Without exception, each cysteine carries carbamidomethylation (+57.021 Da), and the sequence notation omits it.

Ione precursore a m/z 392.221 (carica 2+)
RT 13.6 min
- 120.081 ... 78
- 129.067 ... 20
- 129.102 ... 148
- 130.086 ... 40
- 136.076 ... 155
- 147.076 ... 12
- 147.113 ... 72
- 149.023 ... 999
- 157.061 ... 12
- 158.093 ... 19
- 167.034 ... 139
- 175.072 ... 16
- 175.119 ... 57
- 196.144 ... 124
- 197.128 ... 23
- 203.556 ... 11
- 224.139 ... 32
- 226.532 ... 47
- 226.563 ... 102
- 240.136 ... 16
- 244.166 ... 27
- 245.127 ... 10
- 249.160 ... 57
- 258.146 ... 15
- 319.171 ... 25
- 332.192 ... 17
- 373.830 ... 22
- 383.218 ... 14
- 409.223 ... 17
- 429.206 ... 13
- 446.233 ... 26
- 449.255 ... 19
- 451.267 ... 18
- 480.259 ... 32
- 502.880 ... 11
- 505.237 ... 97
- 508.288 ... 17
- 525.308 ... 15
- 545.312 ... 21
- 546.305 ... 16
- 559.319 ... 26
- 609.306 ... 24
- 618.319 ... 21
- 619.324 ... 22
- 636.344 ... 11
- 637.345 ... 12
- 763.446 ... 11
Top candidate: (pyro)-QILNGQK
Chance of being right: 90%
Not ruled out: none
Molecular formula: C34H58N10O11
Share of listed intensity explained: 15%
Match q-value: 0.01
From protein: 60S ribosomal protein L13a (FOMPIDRAFT_1022092, S8G0M7)
Order not shown by the fragments: Q1-I2, G5-Q6
Peaks accounted for:
mz,ion
147.113,y1
332.192,y3
446.233,y4
559.319,y5
129.102,y1-H2O
130.086,y1-NH3
258.146,y2-NH3
429.206,y4-NH3
619.324,b6-H2O
197.128,a2
383.218,prec-H2O^2

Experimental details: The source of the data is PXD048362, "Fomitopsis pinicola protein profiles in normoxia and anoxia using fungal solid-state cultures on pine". This one is from Fomitopsis pinicola. Digestion of the proteins employed trypsin. Spectrometer: Orbitrap Exploris 480.